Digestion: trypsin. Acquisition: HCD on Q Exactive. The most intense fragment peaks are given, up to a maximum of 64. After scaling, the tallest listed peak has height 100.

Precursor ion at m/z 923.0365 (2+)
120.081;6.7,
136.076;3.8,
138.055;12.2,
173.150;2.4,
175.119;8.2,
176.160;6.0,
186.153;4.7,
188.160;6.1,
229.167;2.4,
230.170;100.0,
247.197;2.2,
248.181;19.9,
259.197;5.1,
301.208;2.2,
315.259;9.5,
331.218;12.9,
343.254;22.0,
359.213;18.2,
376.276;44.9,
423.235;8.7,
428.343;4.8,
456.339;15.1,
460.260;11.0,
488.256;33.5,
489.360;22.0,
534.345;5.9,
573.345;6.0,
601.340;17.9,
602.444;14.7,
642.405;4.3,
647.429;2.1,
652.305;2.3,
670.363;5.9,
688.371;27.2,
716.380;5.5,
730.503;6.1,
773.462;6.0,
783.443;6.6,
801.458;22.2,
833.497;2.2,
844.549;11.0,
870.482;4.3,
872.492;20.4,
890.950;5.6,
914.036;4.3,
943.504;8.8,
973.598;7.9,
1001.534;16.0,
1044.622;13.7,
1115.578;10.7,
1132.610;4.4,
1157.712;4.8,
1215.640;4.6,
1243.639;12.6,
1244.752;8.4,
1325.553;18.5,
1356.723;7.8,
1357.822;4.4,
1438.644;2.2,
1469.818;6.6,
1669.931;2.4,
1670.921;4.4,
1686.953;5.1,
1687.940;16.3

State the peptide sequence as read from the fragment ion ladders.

The neutral mass calculated from the precursor m/z 923.0365 and charge 2+ is 1844.058 Da.

y ladder as read from the C-terminus, with water plus a proton (19.018) as the base:
y1 376.276: +357.258 = K(+229.16)
y2 489.360: +113.084 = L/I
y3 602.444: +113.084 = L/I
y4 730.503: +128.059 = Q
y5 844.549: +114.046 = N
y7 1044.622: +200.073 = perhaps A + E (order unknown)
y8 1157.712: +113.090 = L/I
y9 1244.752: +87.040 = S
y10 1357.822: +113.070 = L/I
The last y ion falls 487.24 short of MH+, which corresponds to a gap consistent with E + E, after taking off the terminal +229.16

b fragments, read from the N-terminus, starting with one proton (1.007):
b1 359.213: +358.206 = E with the terminal +229.16
b2 488.256: +129.043 = E
b3 601.340: +113.084 = L/I
b4 688.371: +87.031 = S
b5 801.458: +113.087 = L/I
b6 872.492: +71.034 = A
b7 1001.534: +129.042 = E
b8 1115.578: +114.044 = N
b9 1243.639: +128.061 = Q
b10 1356.723: +113.084 = L/I
b11 1469.818: +113.095 = L/I
MH+ minus water minus the last b ion: 357.24 = K(+229.16)

The spectrum matches (tmt)-EELSLAENQLLK(tmt), whose calculated mass is 1844.066 Da. Note that the steps do not separate L from I.

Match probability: 99%
Labelled peaks: [(230.170, "intact tag"), (376.276, "y1"), (488.256, "b2"), (688.371, "b4"), (801.458, "b5"), (489.360, "y2"), (872.492, "b6"), (359.213, "b1"), (601.340, "b3"), (1001.534, "b7"), (602.444, "y3"), (1044.622, "y7"), (331.218, "a1"), (1243.639, "b9"), (460.260, "a2"), (844.549, "y5"), (1115.578, "b8"), (1244.752, "y9"), (1356.723, "b10"), (783.443, "b5-18"), (1469.818, "b11"), (730.503, "y4"), (573.345, "a3"), (773.462, "a5"), (670.363, "b4-18"), (1157.712, "y8"), (1215.640, "a9"), (1357.822, "y10"), (914.036, "parent-18^2+")]